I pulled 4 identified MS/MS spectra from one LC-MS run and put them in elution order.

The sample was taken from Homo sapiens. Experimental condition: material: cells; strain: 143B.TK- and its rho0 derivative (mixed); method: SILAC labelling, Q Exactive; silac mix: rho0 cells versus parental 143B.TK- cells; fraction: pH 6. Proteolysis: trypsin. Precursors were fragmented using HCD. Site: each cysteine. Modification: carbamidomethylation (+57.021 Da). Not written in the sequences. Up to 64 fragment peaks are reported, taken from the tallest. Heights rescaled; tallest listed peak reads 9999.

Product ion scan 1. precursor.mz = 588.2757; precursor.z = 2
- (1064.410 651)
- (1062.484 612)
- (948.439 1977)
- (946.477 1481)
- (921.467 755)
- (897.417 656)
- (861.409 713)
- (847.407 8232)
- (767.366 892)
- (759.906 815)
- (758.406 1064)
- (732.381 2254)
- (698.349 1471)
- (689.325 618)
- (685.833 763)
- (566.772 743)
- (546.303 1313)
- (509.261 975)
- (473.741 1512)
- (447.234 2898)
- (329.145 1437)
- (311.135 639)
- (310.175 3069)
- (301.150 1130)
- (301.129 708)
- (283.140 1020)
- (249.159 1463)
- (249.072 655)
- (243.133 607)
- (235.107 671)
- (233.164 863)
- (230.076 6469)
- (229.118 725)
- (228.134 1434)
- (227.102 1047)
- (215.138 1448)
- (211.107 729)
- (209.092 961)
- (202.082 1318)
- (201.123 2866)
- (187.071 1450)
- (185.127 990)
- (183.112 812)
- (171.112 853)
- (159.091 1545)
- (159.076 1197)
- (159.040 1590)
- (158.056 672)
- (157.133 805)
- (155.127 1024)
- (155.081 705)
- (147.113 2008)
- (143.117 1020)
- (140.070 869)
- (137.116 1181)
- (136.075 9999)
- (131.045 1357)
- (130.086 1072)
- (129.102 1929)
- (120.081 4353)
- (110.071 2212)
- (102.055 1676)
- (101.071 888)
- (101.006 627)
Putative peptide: [Carbamyl]-DAVDWVHYK (almost certain)
Monoisotopic mass: 1174.5407 Da; Error: -3.3 ppm
Peak assignments:
- (1064.410 651) (none)
- (1062.484 612) (none)
- (948.439 1977) (none)
- (946.477 1481) (y7)
- (921.467 755) (none)
- (897.417 656) (none)
- (861.409 713) (none)
- (847.407 8232) (y6)
- (767.366 892) (none)
- (759.906 815) (none)
- (758.406 1064) (none)
- (732.381 2254) (y5)
- (698.349 1471) (none)
- (689.325 618) (none)
- (685.833 763) (none)
- (566.772 743) (none)
- (546.303 1313) (y4)
- (509.261 975) (y8^2)
- (473.741 1512) (y7^2)
- (447.234 2898) (y3)
- (329.145 1437) (b3)
- (311.135 639) (b3-18)
- (310.175 3069) (y2)
- (301.150 1130) (a3)
- (301.129 708) (internal HY)
- (283.140 1020) (none)
- (249.159 1463) (none)
- (249.072 655) (none)
- (243.133 607) (none)
- (235.107 671) (none)
- (233.164 863) (none)
- (230.076 6469) (b2)
- (229.118 725) (none)
- (228.134 1434) (none)
- (227.102 1047) (none)
- (215.138 1448) (none)
- (211.107 729) (none)
- (209.092 961) (none)
- (202.082 1318) (a2)
- (201.123 2866) (none)
- (187.071 1450) (none)
- (185.127 990) (none)
- (183.112 812) (none)
- (171.112 853) (internal AV)
- (159.091 1545) (immonium W)
- (159.076 1197) (none)
- (159.040 1590) (b1)
- (158.056 672) (none)
- (157.133 805) (none)
- (155.127 1024) (none)
- (155.081 705) (none)
- (147.113 2008) (y1)
- (143.117 1020) (internal AV-28)
- (140.070 869) (none)
- (137.116 1181) (none)
- (136.075 9999) (immonium Y)
- (131.045 1357) (a1)
- (130.086 1072) (y1-17)
- (129.102 1929) (y1-18)
- (120.081 4353) (none)
- (110.071 2212) (immonium H)
- (102.055 1676) (none)
- (101.071 888) (none)
- (101.006 627) (none)

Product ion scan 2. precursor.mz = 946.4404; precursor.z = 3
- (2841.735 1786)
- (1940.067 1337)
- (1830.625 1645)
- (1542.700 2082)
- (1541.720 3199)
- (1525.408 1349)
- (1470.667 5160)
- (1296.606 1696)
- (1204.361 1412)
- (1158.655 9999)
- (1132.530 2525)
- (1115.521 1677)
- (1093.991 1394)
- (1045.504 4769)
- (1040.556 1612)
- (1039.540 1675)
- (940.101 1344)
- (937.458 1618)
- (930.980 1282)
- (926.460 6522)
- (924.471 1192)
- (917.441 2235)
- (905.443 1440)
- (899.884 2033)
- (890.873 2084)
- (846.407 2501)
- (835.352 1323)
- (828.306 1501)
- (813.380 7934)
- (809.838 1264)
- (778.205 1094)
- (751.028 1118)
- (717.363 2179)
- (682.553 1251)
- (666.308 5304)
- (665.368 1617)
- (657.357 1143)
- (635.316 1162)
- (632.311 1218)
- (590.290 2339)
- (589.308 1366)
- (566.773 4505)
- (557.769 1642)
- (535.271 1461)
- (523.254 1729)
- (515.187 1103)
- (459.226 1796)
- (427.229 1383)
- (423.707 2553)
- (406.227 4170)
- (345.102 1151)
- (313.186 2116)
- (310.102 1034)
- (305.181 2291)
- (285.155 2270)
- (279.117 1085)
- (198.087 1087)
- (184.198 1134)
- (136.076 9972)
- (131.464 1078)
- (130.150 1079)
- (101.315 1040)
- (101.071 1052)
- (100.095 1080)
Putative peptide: RAVDFQEAQSYADDNSLLFMETSAK as its M+1 isotope (highly likely)
Monoisotopic mass: 2835.3021 Da
Peak assignments:
- (2841.735 1786) (none)
- (1940.067 1337) (none)
- (1830.625 1645) (none)
- (1542.700 2082) (none)
- (1541.720 3199) (y14)
- (1525.408 1349) (none)
- (1470.667 5160) (y13)
- (1296.606 1696) (none)
- (1204.361 1412) (none)
- (1158.655 9999) (none)
- (1132.530 2525) (b10)
- (1115.521 1677) (b10-17)
- (1093.991 1394) (none)
- (1045.504 4769) (b9)
- (1040.556 1612) (none)
- (1039.540 1675) (y9)
- (940.101 1344) (parent-18^3)
- (937.458 1618) (none)
- (930.980 1282) (none)
- (926.460 6522) (y8)
- (924.471 1192) (none)
- (917.441 2235) (b8)
- (905.443 1440) (none)
- (899.884 2033) (none)
- (890.873 2084) (b16-17^2)
- (846.407 2501) (b7)
- (835.352 1323) (none)
- (828.306 1501) (none)
- (813.380 7934) (y7)
- (809.838 1264) (none)
- (778.205 1094) (none)
- (751.028 1118) (none)
- (717.363 2179) (b6)
- (682.553 1251) (none)
- (666.308 5304) (y6)
- (665.368 1617) (none)
- (657.357 1143) (none)
- (635.316 1162) (none)
- (632.311 1218) (none)
- (590.290 2339) (none)
- (589.308 1366) (b5)
- (566.773 4505) (b10^2)
- (557.769 1642) (b10-18^2)
- (535.271 1461) (y5)
- (523.254 1729) (b9^2)
- (515.187 1103) (none)
- (459.226 1796) (b8^2)
- (427.229 1383) (none)
- (423.707 2553) (b7^2)
- (406.227 4170) (y4)
- (345.102 1151) (internal DDN)
- (313.186 2116) (none)
- (310.102 1034) (none)
- (305.181 2291) (y3)
- (285.155 2270) (none)
- (279.117 1085) (internal FM)
- (198.087 1087) (none)
- (184.198 1134) (none)
- (136.076 9972) (immonium Y)
- (131.464 1078) (none)
- (130.150 1079) (none)
- (101.315 1040) (none)
- (101.071 1052) (immonium Q)
- (100.095 1080) (none)

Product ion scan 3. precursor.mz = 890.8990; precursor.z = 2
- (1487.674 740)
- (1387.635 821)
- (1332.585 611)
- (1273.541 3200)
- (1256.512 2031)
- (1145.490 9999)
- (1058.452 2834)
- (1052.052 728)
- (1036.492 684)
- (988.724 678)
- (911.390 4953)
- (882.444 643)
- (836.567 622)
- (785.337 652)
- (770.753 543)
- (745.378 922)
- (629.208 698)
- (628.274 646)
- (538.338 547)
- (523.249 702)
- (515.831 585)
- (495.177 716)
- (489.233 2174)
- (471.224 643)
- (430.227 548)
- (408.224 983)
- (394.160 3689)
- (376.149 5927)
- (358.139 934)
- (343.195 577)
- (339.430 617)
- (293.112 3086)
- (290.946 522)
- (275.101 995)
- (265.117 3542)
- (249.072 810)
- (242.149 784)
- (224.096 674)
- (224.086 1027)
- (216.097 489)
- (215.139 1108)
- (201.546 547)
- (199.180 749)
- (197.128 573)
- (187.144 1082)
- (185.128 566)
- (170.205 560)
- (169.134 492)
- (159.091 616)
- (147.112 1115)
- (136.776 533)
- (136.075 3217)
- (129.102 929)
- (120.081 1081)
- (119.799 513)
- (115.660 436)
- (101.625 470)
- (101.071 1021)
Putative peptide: EYTLQSFGEMADNFK as its M+1 isotope (highly likely)
Monoisotopic mass: 1778.7822 Da
Peak assignments:
- (1487.674 740) (y13)
- (1387.635 821) (none)
- (1332.585 611) (none)
- (1273.541 3200) (y11)
- (1256.512 2031) (y11-17)
- (1145.490 9999) (y10)
- (1058.452 2834) (y9)
- (1052.052 728) (none)
- (1036.492 684) (none)
- (988.724 678) (none)
- (911.390 4953) (y8)
- (882.444 643) (none)
- (836.567 622) (none)
- (785.337 652) (none)
- (770.753 543) (none)
- (745.378 922) (none)
- (629.208 698) (none)
- (628.274 646) (y11-18^2)
- (538.338 547) (none)
- (523.249 702) (y4)
- (515.831 585) (none)
- (495.177 716) (none)
- (489.233 2174) (b4-18)
- (471.224 643) (none)
- (430.227 548) (internal TLQS)
- (408.224 983) (y3)
- (394.160 3689) (b3)
- (376.149 5927) (b3-18)
- (358.139 934) (none)
- (343.195 577) (internal TLQ)
- (339.430 617) (none)
- (293.112 3086) (b2)
- (290.946 522) (none)
- (275.101 995) (b2-18)
- (265.117 3542) (a2)
- (249.072 810) (none)
- (242.149 784) (internal LQ)
- (224.096 674) (none)
- (224.086 1027) (none)
- (216.097 489) (internal QS)
- (215.139 1108) (internal TL)
- (201.546 547) (none)
- (199.180 749) (none)
- (197.128 573) (internal TL-18)
- (187.144 1082) (internal TL-28)
- (185.128 566) (none)
- (170.205 560) (none)
- (169.134 492) (none)
- (159.091 616) (none)
- (147.112 1115) (y1)
- (136.776 533) (none)
- (136.075 3217) (immonium Y)
- (129.102 929) (y1-18)
- (120.081 1081) (immonium F)
- (119.799 513) (none)
- (115.660 436) (none)
- (101.625 470) (none)
- (101.071 1021) (immonium Q)

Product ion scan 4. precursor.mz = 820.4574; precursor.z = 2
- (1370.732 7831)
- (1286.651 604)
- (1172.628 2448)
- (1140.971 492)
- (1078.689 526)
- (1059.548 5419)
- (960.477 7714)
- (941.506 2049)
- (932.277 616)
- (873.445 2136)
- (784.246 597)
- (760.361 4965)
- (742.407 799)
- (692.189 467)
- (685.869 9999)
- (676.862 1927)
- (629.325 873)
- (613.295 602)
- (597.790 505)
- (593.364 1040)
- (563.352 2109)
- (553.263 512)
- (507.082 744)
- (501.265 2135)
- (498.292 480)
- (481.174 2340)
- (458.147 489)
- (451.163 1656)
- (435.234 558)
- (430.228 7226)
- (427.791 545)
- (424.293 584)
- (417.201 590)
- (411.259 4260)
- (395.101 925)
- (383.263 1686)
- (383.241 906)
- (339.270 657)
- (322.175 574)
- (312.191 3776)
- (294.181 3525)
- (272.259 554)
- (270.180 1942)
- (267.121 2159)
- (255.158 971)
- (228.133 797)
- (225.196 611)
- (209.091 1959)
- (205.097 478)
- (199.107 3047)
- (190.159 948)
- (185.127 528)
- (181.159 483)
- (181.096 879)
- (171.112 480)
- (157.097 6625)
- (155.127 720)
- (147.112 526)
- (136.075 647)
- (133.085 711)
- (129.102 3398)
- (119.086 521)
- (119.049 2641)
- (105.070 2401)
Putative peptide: [Carbamyl]-LIPTLVSIMQAPADK (almost certain)
Monoisotopic mass: 1638.9015 Da; Error: -0.8 ppm
Peak assignments:
- (1370.732 7831) (y13)
- (1286.651 604) (none)
- (1172.628 2448) (y11)
- (1140.971 492) (none)
- (1078.689 526) (none)
- (1059.548 5419) (y10)
- (960.477 7714) (y9)
- (941.506 2049) (none)
- (932.277 616) (none)
- (873.445 2136) (y8)
- (784.246 597) (none)
- (760.361 4965) (y7)
- (742.407 799) (y14^2)
- (692.189 467) (none)
- (685.869 9999) (y13^2)
- (676.862 1927) (y13-18^2)
- (629.325 873) (y6)
- (613.295 602) (none)
- (597.790 505) (none)
- (593.364 1040) (none)
- (563.352 2109) (b5-18)
- (553.263 512) (none)
- (507.082 744) (none)
- (501.265 2135) (y5)
- (498.292 480) (internal PTLVS)
- (481.174 2340) (none)
- (458.147 489) (none)
- (451.163 1656) (none)
- (435.234 558) (none)
- (430.228 7226) (y4)
- (427.791 545) (none)
- (424.293 584) (none)
- (417.201 590) (none)
- (411.259 4260) (internal PTLV)
- (395.101 925) (none)
- (383.263 1686) (none)
- (383.241 906) (none)
- (339.270 657) (none)
- (322.175 574) (none)
- (312.191 3776) (internal IPT)
- (294.181 3525) (internal IPT-18)
- (272.259 554) (none)
- (270.180 1942) (b2)
- (267.121 2159) (none)
- (255.158 971) (none)
- (228.133 797) (none)
- (225.196 611) (none)
- (209.091 1959) (none)
- (205.097 478) (none)
- (199.107 3047) (internal PT)
- (190.159 948) (none)
- (185.127 528) (none)
- (181.159 483) (none)
- (181.096 879) (internal PT-18)
- (171.112 480) (internal PT-28)
- (157.097 6625) (b1)
- (155.127 720) (none)
- (147.112 526) (y1)
- (136.075 647) (none)
- (133.085 711) (none)
- (129.102 3398) (a1)
- (119.086 521) (none)
- (119.049 2641) (none)
- (105.070 2401) (none)